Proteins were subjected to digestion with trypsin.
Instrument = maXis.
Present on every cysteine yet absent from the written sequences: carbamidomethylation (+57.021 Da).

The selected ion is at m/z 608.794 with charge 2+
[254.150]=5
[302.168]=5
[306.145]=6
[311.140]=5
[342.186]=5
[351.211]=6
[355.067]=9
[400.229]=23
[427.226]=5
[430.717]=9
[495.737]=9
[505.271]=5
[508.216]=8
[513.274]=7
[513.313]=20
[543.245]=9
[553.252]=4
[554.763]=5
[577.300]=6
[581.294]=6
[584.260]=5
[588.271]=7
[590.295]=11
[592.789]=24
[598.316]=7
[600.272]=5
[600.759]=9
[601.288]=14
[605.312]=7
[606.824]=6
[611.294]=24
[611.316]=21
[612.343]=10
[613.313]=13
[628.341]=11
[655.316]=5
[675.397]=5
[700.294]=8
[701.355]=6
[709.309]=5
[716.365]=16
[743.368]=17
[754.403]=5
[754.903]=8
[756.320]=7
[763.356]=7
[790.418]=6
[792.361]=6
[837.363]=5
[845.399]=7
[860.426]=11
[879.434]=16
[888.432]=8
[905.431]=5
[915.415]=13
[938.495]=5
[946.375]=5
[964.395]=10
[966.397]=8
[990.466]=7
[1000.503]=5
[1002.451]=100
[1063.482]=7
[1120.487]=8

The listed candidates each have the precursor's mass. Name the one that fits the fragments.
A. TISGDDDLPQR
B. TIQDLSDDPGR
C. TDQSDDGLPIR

A, peptide TISGDDDLPQR. Count the b and y ions that match: 7 for A, 1 for B and 1 for C.

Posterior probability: 0.99
Labelled peaks: 302.168 b3, 400.229 y3, 513.313 y4, 600.272 p-NH3²⁺, 611.316 y5-NH3, 628.341 y5, 743.368 y6, 915.415 y8, 1002.451 y9